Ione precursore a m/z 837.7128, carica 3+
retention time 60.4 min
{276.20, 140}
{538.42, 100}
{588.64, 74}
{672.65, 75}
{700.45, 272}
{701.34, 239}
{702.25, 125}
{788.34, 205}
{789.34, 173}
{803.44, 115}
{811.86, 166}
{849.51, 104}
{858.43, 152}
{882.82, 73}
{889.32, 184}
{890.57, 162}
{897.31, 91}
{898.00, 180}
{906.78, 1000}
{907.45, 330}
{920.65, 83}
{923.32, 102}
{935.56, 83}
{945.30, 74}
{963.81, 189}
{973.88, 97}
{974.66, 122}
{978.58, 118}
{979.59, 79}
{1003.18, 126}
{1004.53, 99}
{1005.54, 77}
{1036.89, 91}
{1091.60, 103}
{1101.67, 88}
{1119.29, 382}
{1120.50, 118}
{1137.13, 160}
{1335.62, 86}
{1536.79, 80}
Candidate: (pyro)-QKAEFIPHLESEDDTSYFDTR
Estimated probability: 99%
Other candidates: none close
Mods: cyclisation to pyroglutamate on the N-terminus; Elemental formula: C111H159N27O40; Precursor mass error: -2.9 ppm; Explained intensity: 47%; Backbone bonds with an ion: 9 of 20; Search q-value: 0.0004; Observed mass: 2510.117 Da; Order not fixed by the main ion series: Q1-E4, F5-I6, P7-E10, S11-E12, S16-Y17, F18-D19, T20-R21
Peak labels:
| m/z | ion |
|---|---|
| 276.20 | y2 |
| 538.42 | y4 |
| 788.34 | y6 |
| 889.32 | y7 |
| 1004.53 | y8 |
| 1119.29 | y9 |
| 1335.62 | y11 |
| 906.78 | y15²⁺ |
| 1036.89 | y17²⁺ |
| 700.45 | b6 |
| 588.64 | b10²⁺ |
| 811.86 | b14²⁺ |
| 978.58 | b17-H2O²⁺ |
| 1005.54 | y8 M+1 |

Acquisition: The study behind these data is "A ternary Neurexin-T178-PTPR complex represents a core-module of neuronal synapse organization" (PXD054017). Species in the dataset: Mus musculus and Rattus norvegicus. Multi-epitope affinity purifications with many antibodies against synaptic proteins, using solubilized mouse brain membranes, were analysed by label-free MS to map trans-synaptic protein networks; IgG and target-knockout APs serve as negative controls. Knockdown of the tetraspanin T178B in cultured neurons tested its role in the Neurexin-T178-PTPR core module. The peptides come from proteins digested with trypsin. The fragment scans are low resolution (about ±0.5 m/z).